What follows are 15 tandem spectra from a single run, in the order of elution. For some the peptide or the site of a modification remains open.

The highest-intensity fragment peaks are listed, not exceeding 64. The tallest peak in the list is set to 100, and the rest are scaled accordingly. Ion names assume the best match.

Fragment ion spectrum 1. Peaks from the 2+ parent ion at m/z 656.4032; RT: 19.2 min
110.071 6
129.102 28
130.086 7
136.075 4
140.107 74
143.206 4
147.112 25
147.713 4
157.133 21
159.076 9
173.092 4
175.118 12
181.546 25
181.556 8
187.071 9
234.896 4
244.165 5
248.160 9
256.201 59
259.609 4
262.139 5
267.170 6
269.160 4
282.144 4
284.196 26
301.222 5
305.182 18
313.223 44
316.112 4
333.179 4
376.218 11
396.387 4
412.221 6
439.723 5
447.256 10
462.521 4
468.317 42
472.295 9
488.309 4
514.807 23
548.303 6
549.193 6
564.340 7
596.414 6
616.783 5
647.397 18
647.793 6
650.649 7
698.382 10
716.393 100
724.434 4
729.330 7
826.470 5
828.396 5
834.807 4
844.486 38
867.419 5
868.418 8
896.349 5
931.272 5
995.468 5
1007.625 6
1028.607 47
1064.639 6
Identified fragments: y8 at 716.393 | a2 at 256.201 | y10 at 1028.607 | K[+56.0262]K internal at 313.223 | b3 at 468.317 | y9 at 844.486 | y1-H2O at 129.102 | b2 at 284.196 | y1 at 147.112 | y10^2 at 514.807 | a1 at 157.133 | y3 at 305.182 | prec-H2O^2 at 647.397 | y4 at 376.218 | y5 at 447.256 | y8-H2O at 698.382 | y2 at 248.160 | GT internal at 159.076 | y1-NH3 at 130.086 | y11^2 at 564.340 | y6 at 548.303 | PATAA internal at 412.221 | b4 at 596.414 | b9 at 1007.625 | b2-NH3 at 267.170 | b10 at 1064.639 | y9-H2O at 826.470 | AT internal at 173.092
Call: K[+56.0262]VK[+56.0262]KPATAAGTK
Conf.: 0.90
Close rivals: none close

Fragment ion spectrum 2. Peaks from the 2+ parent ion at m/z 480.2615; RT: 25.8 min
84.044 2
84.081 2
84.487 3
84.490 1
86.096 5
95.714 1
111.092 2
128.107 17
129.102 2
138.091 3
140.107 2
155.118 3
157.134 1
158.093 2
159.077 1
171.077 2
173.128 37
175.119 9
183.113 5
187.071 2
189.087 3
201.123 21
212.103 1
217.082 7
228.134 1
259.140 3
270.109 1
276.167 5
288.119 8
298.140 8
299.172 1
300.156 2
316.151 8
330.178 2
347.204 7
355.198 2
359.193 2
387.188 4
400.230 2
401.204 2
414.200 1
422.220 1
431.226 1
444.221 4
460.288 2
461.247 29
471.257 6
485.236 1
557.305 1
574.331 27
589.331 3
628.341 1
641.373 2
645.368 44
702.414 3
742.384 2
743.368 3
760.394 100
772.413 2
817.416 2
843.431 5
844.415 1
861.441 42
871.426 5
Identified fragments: y1 at 175.119 | prec-H2O^2 at 471.257 | immonium L/I at 86.096 | y2 at 276.167 | y5 at 702.414 | y4 at 589.331 | y2-NH3 at 259.140 | y3 at 460.288 | y1-NH3 at 158.093 | immonium E-H2O at 84.044
Call: QELEK[+56.0262]TR
Conf.: 0.30
Close rivals: IQEELATR (0.10)

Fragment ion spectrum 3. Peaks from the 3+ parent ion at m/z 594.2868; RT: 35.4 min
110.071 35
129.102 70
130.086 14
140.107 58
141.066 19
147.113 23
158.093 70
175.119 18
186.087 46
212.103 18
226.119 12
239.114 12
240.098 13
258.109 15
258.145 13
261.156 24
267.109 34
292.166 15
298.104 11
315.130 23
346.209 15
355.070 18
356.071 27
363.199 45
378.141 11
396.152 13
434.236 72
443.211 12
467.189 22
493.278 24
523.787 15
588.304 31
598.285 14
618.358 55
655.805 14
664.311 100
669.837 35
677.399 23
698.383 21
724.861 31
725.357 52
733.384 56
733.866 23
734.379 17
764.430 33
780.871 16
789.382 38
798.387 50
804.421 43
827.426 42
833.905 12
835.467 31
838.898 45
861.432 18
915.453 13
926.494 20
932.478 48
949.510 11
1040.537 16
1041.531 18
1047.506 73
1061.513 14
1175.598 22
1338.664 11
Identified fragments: y9 at 1047.506 | y4 at 434.236 | a2 at 158.093 | y6 at 733.384 | y5 at 618.358 | y12-NH3^2 at 725.357 | y13^2 at 798.387 | y8 at 932.478 | b2 at 186.087 | y3 at 363.199 | y7 at 804.421 | y13-H2O^2 at 789.382 | y11^2 at 669.837 | y10^2 at 588.304 | y12-H2O^2 at 724.861 | y12^2 at 733.866 | b3 at 315.130 | y10 at 1175.598 | y1 at 175.119 | YK internal at 292.166 | EQ internal at 258.109 | EQ-H2O internal at 240.098 | y8-NH3 at 915.453 | y14^2 at 833.905 | y11 at 1338.664 | b3-NH3 at 298.104
Call: NAEQYKDQADK[+56.0262]ASTR
Conf.: 0.90
Close rivals: none close

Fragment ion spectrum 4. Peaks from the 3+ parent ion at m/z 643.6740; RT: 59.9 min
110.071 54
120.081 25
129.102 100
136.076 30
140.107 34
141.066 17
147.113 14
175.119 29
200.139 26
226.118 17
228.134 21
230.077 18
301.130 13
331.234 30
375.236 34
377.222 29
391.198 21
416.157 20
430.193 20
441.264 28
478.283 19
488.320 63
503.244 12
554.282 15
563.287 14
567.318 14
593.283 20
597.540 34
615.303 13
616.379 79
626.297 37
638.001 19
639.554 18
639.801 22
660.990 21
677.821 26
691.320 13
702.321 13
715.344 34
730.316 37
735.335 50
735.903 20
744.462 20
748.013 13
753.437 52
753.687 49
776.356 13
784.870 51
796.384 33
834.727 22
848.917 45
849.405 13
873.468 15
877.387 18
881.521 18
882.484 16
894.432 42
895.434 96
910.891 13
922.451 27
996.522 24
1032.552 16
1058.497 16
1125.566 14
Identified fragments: y1-H2O at 129.102 | immonium H at 110.071 | y2 at 331.234 | y7^2 at 441.264 | immonium F at 120.081 | y12^2 at 735.903 | y6 at 744.462 | b10^2 at 593.283 | prec-NH3^3 at 638.001 | b2 at 230.077 | y7 at 881.521 | y14^3 at 567.318 | y1 at 147.113
Call: NDTKEDVFVHQTAIK[+56.0262]K
Conf.: 0.40
Close rivals: none close

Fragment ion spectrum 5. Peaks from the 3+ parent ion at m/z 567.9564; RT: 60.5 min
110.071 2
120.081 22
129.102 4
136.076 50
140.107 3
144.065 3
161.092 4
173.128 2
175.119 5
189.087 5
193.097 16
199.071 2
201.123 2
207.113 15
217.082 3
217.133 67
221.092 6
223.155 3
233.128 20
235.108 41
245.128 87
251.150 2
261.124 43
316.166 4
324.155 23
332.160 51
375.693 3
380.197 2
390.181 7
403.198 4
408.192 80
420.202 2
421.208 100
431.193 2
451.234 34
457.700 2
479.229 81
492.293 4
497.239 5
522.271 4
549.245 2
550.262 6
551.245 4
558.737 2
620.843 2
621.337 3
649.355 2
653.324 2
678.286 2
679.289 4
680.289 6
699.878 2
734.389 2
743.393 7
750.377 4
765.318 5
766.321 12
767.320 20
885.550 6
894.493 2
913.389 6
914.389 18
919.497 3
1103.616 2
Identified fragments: immonium F at 120.081 | y12^2 at 743.393 | a2 at 189.087 | y1 at 175.119 | y4 at 492.293 | y5 at 621.337 | y7 at 919.497 | b2 at 217.082 | y8 at 1103.616 | immonium H at 110.071 | y9^2 at 620.843 | y10^2 at 649.355 | y12-H2O^2 at 734.389 | y11^2 at 699.878 | b2-H2O at 199.071
Call: DTSTGHK[+56.0262]NK[+56.0262]EFVAR
Conf.: 0.40
Close rivals: none close

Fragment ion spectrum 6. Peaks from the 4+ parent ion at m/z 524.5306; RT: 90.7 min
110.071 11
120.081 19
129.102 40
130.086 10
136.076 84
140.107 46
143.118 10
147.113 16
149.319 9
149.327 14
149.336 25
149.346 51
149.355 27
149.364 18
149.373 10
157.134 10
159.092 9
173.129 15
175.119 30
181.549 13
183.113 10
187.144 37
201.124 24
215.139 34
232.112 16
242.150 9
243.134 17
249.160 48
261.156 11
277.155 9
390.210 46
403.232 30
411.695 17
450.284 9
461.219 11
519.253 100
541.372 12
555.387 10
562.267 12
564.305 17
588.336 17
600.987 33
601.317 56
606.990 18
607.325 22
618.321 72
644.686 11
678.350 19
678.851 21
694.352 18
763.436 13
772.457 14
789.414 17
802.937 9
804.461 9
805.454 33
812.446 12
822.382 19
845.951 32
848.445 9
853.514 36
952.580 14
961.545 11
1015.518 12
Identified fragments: immonium Y at 136.076 | a2 at 249.160 | y13^2 at 845.951 | y1 at 175.119 | y14^3+i at 607.325 | immonium F at 120.081 | y14^3 at 606.990 | y5 at 694.352 | y13^3 at 564.305 | y15^3 at 644.686 | b2 at 277.155 | y3 at 450.284
Call: YLQSVRPLMK[+56.0262]EEDFKR
Conf.: 0.30
Close rivals: none close

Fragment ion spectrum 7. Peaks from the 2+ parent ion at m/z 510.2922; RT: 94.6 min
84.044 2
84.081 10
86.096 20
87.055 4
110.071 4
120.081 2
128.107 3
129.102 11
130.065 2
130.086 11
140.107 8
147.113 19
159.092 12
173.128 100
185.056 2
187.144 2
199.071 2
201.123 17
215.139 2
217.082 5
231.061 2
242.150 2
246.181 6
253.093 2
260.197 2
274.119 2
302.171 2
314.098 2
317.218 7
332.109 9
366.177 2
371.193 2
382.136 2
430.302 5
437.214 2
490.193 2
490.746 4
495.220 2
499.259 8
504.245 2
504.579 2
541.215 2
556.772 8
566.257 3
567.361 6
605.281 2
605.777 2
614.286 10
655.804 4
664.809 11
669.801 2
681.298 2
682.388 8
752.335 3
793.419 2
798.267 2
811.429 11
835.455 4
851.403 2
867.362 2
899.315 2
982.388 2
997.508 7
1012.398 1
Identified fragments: immonium L/I at 86.096 | y1 at 147.113 | y1-NH3 at 130.086 | y1-H2O at 129.102 | immonium K-NH3 at 84.081 | y7 at 835.455 | y2 at 260.197 | b3 at 371.193 | immonium F at 120.081 | immonium E-H2O at 84.044 | b2 at 242.150
Call: K[+56.0262]GEIFELK
Conf.: 0.75
Close rivals: none close

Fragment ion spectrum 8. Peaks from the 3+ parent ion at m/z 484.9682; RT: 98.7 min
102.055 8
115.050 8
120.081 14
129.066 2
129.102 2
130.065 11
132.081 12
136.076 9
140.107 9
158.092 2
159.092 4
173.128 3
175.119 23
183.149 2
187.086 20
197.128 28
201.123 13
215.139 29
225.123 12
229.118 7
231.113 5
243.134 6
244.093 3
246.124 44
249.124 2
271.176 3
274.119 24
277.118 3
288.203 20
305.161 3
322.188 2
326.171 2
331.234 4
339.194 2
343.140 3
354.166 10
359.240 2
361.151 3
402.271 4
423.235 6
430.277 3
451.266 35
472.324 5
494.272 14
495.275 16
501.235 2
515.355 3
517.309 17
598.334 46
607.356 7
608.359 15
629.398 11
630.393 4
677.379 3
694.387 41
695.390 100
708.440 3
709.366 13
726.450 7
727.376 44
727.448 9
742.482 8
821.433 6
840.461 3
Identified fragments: y1 at 175.119 | y5 at 517.309 | b2-NH3 at 225.123 | y7 at 727.448 | b7 at 726.450 | y6 at 630.393 | b7-H2O at 708.440 | y4 at 430.277 | y1-NH3 at 158.092 | y3 at 359.240
Call: K[+56.0262]GVLGKSPLSALAR
Conf.: 0.25
Close rivals: KGVLGK[+56.0262]SPLSALAR (0.10)

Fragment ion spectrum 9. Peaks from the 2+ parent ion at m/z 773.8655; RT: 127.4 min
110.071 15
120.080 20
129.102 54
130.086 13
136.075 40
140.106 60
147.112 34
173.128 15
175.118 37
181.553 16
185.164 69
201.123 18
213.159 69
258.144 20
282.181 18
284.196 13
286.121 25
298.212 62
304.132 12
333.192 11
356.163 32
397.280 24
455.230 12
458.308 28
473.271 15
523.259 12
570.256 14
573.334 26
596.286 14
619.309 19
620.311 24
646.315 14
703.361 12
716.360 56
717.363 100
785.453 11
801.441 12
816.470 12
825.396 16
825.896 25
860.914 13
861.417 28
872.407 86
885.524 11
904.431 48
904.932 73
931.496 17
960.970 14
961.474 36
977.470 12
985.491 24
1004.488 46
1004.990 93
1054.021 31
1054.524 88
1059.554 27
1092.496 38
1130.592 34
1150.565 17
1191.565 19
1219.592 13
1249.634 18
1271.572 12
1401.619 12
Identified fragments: y1-H2O at 129.102 | y9 at 1092.496 | y1 at 147.112 | b3 at 356.163 | y2-H2O at 258.144 | y10 at 1191.565 | b5 at 570.256 | y10^2 at 596.286 | y1-NH3 at 130.086 | y8 at 977.470 | b4 at 455.230 | b11 at 1271.572
Call: C[+39.9949]LVVDEADRMVEK
Conf.: 0.40
Close rivals: none close

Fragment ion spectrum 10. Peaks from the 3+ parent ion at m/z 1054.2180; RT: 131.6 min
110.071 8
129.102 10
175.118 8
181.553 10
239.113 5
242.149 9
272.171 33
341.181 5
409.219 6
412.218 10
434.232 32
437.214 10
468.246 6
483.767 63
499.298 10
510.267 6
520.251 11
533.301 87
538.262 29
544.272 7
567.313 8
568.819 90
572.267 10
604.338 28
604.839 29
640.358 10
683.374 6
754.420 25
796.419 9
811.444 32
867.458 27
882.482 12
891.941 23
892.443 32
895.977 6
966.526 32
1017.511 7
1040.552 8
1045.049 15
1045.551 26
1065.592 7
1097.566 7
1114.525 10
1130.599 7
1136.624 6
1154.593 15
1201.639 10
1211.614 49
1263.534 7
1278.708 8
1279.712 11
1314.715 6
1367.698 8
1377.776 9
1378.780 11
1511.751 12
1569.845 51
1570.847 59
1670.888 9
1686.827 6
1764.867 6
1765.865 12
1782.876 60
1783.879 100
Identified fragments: nothing assigned
Call: none found

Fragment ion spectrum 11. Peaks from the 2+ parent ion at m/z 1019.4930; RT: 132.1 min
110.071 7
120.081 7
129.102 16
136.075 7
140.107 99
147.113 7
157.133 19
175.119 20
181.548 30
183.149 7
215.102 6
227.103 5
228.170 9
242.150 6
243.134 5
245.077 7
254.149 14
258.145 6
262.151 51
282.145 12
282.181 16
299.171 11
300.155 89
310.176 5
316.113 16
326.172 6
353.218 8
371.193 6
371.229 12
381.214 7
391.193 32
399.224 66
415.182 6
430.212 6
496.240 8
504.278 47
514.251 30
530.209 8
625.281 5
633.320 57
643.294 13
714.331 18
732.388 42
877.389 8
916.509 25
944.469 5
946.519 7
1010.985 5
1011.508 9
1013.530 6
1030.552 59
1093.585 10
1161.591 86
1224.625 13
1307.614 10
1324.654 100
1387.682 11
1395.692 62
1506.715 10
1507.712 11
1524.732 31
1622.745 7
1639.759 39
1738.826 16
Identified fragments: y10 at 1324.654 | b2 at 300.155 | y9 at 1161.591 | b3 at 399.224 | y11 at 1395.692 | y8 at 1030.552 | y5 at 633.320 | y2 at 262.151 | y4 at 504.278 | y6 at 732.388 | y13 at 1639.759 | y3 at 391.193 | y12 at 1524.732 | b4 at 514.251 | y7 at 916.509 | y1 at 175.119 | a1 at 157.133 | b6 at 714.331 | y14 at 1738.826 | DEA internal at 316.113 | b5 at 643.294 | a3 at 371.229 | b2-H2O at 282.145 | y12-NH3 at 1507.712 | NK[+56.0262] internal at 299.171 | y12-H2O at 1506.715 | b7 at 877.389 | b4-H2O at 496.240 | DE internal at 245.077 | b3-H2O at 381.214 | immonium Y at 136.075 | y13-NH3 at 1622.745 | VDEA internal at 415.182 | DV internal at 215.102 | y8-NH3 at 1013.530 | MNK[+56.0262] internal at 430.212 | prec-NH3^2 at 1010.985 | EL internal at 243.134 | b5-H2O at 625.281
Call: K[+56.0262]DVDEAYMNK[+56.0262]VELESR
Conf.: 0.55
Close rivals: [+56.0262]-KDVDEAYMNK[+56.0262]VELESR (0.30)

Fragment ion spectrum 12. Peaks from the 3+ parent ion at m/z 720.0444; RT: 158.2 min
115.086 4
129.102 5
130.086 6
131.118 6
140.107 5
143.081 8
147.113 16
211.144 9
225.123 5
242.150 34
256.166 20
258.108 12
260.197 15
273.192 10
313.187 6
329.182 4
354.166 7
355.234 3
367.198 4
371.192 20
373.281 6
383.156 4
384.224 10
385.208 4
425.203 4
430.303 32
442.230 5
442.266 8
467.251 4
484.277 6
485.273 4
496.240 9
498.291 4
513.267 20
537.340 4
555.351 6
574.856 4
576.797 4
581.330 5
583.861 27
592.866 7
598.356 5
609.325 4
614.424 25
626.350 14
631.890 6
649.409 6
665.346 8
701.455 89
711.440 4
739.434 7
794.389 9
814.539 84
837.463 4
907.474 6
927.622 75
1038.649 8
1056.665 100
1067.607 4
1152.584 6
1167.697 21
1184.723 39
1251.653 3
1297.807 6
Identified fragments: nothing assigned
Call: no reliable match

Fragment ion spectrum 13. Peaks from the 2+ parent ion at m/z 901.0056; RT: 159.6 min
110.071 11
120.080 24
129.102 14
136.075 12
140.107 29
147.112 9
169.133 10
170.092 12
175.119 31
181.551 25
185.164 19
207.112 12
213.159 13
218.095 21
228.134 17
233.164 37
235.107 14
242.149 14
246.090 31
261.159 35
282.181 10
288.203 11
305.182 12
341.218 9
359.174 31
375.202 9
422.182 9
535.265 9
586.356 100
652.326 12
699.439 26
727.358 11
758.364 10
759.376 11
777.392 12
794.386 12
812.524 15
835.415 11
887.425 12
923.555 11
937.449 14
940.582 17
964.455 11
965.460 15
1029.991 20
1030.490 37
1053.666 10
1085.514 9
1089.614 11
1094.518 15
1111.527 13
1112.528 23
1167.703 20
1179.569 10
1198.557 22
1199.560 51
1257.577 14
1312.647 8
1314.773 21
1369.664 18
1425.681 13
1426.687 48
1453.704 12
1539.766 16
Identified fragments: y5 at 586.356 | b3 at 359.174 | b2 at 246.090 | y6 at 699.439 | immonium F at 120.080 | y11 at 1314.773 | a2 at 218.095 | y10 at 1167.703 | y8 at 940.582 | y7 at 812.524 | y1-H2O at 129.102 | y3 at 305.182 | y8-NH3 at 923.555 | y9 at 1053.666 | y1 at 147.112 | FNL internal at 375.202
Call: NMLQFNLQILPK[+56.0262]SAK
Conf.: 0.90
Close rivals: none close

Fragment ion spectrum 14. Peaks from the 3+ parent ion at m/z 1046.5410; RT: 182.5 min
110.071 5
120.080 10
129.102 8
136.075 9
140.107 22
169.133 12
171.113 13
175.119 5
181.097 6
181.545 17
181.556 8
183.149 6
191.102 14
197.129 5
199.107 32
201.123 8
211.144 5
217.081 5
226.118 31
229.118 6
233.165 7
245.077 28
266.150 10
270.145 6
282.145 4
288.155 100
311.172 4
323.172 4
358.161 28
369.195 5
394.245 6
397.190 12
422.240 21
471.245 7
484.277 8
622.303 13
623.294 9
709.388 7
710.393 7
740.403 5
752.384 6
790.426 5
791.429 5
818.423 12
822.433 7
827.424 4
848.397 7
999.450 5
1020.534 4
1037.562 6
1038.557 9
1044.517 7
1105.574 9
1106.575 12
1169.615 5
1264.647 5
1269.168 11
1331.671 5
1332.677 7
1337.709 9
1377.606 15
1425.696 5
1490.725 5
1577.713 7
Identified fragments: nothing assigned
Call: no reliable match

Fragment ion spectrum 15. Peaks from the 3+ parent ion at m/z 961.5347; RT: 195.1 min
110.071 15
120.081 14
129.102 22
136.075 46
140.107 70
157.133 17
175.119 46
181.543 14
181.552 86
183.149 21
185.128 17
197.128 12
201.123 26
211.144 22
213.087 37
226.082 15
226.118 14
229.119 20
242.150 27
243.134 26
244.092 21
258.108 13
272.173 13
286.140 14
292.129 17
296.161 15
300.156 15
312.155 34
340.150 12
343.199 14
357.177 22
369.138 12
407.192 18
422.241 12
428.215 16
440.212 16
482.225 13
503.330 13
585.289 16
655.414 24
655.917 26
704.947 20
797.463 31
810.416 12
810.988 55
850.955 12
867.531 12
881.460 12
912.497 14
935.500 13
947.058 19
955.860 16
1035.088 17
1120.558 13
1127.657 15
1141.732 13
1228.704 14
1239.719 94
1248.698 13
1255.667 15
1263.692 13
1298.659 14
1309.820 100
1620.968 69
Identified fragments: y11 at 1309.820 | y14 at 1620.968 | y14^2 at 810.988 | y1 at 175.119 | immonium Y at 136.075 | PDV internal at 312.155 | b3 at 242.150 | y11^2+i at 655.917 | y11^2 at 655.414 | QEV internal at 357.177 | y12^2 at 704.947 | prec-NH3^3 at 955.860 | QEVA internal at 428.215 | EVA internal at 300.156 | y9 at 1141.732 | y4 at 503.330 | y15^2 at 867.531
Call: GAIETYQEVASLPDVPADLLK[+56.0262]LSLKR
Conf.: 0.35
Close rivals: none close

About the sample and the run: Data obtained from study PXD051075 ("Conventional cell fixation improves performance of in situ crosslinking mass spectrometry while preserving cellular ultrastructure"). The study covers Escherichia coli and Homo sapiens. The sample: strain: A549; material: cells; treatment: 4% formaldehyde fixation; dose: 1 mM labeling reagent; time: 30 min labeling; medium: Ham's F-12K with 10% FBS. The peptides come from proteins digested with trypsin. Fragmentation was carried out by HCD, with Orbitrap Eclipse as the instrument.